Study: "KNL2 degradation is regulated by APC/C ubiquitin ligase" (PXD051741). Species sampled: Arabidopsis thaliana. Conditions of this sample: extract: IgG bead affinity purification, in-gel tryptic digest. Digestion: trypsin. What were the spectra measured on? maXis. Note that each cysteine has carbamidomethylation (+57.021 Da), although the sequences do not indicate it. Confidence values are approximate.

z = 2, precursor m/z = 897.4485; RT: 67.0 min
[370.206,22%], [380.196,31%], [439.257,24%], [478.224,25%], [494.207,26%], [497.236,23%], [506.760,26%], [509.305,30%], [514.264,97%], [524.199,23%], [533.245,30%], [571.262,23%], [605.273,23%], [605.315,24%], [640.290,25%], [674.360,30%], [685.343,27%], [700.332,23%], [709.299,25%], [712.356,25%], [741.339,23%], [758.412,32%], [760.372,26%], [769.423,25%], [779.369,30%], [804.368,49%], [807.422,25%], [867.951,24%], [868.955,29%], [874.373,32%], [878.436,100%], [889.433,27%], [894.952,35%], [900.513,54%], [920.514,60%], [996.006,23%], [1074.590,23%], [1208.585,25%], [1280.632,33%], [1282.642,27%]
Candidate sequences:
- TVANQPPVISFQQMSF (0.60)
- none of these (0.40)
Observed mass: 1792.882 Da
Fragment assignments:
494.207 y4-18
497.236 b5-17
514.264 b5
807.422 b8
874.373 y7
920.514 b9
1280.632 y11